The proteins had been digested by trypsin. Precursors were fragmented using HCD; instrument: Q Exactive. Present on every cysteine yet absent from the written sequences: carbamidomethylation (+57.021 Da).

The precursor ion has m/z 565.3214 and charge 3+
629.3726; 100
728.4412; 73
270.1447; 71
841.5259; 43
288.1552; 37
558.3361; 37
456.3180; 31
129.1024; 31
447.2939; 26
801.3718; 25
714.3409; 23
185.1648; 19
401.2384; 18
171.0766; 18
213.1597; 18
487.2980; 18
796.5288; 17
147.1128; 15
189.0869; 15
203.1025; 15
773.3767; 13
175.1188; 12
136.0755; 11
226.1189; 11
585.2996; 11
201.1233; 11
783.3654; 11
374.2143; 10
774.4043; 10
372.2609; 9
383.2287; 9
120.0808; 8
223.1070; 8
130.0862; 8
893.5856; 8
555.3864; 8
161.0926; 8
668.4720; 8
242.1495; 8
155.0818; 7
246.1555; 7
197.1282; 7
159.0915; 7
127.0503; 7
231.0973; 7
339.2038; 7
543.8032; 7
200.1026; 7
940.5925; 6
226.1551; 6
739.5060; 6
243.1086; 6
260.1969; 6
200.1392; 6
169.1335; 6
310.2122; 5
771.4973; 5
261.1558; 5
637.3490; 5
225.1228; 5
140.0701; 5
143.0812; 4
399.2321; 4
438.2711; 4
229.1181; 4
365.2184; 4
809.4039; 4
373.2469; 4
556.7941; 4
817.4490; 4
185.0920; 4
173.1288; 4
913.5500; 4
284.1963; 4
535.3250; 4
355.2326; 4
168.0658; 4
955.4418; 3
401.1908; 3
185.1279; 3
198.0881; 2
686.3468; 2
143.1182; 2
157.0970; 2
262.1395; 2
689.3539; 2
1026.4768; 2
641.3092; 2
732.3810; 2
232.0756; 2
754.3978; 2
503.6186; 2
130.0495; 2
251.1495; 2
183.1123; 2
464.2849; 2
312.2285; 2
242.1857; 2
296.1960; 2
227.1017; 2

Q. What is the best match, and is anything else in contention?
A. RIEGEESPGALVPVLK
Estimated confidence: high

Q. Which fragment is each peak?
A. y(1)-H2O 129.1024, y(1)-NH3 130.0862, y(1) 147.1128, int PGA 226.1189, int GAL 242.1495, y(2)-H2O 242.1857, y(2) 260.1969, int ALV 284.1963, int VPV 296.1960, int LVP 310.2122, int PGAL 339.2038, b(3) 399.2321, b(7)++ 401.1908, int PGALV 438.2711, y(9)++ 447.2939, y(4) 456.3180, int PGALVP 535.3250, y(5) 555.3864, b(5) 585.2996, y(6) 668.4720, a(6) 686.3468, b(6) 714.3409, y(7) 739.5060, a(7) 773.3767, b(7)-H2O 783.3654, y(8) 796.5288, b(7) 801.3718, y(9) 893.5856, b(9) 955.4418, b(10) 1026.4768

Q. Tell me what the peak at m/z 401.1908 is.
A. m/z 401.1908 = b(7)++; the first 7 residues (RIEGEES), charge 2+.

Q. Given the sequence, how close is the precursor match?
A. Compared with the calculated m/z (565.3210), the error amounts to +0.8 ppm.

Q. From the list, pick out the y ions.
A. y1, y2, y4, y5, y6, y7, y8 and y9.

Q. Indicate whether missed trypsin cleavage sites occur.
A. Yes, 1: after R1.